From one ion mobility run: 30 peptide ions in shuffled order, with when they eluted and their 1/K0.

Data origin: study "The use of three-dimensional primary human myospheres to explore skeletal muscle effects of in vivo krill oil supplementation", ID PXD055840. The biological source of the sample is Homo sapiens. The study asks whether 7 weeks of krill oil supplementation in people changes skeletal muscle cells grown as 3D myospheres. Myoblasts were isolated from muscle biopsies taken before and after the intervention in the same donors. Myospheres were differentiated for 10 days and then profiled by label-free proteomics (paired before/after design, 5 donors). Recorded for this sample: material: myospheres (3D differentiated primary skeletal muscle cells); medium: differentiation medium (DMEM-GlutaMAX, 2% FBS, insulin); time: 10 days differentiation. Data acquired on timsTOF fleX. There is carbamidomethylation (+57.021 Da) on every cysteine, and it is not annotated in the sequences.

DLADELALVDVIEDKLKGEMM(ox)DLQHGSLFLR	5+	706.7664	42.1	0.932
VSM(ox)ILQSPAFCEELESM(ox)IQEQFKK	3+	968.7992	38.1	0.993
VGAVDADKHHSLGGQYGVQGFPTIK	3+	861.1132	22.9	0.989
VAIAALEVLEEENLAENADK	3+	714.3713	38.8	0.916
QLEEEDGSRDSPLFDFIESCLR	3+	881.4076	41.9	0.954
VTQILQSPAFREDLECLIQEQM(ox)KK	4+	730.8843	35.9	0.935
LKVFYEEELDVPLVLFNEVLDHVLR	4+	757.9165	42.1	1.006
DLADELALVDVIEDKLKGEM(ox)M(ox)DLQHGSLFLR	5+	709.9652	42.0	0.933
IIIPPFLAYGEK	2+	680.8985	39.6	0.951
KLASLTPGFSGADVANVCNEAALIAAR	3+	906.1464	34.4	0.993
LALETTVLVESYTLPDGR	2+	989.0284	37.7	1.149
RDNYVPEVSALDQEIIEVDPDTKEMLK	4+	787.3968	36.0	0.991
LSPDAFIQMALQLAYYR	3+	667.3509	42.1	0.904
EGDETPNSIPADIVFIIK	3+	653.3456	41.6	0.858
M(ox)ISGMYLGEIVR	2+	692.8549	32.4	0.968
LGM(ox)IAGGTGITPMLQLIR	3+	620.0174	39.8	0.862
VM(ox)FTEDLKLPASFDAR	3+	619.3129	32.4	0.867
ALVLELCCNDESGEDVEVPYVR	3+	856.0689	35.3	1.049
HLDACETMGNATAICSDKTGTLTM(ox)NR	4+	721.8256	20.2	0.945
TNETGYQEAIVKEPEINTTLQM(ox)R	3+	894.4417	25.7	0.948
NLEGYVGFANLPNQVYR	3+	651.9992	34.6	0.862
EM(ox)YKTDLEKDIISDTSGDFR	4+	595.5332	29.0	0.890
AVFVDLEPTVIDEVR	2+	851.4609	36.8	1.073
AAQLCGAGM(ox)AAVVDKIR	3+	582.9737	20.7	0.861
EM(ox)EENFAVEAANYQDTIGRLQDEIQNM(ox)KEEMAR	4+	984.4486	38.3	1.027
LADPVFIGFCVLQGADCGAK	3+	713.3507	41.9	0.957
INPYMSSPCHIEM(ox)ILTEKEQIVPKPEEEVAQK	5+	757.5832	31.7	0.978
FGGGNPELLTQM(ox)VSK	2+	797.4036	25.2	1.011
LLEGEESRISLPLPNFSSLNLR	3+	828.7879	39.0	0.916
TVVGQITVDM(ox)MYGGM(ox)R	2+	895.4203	30.1	1.067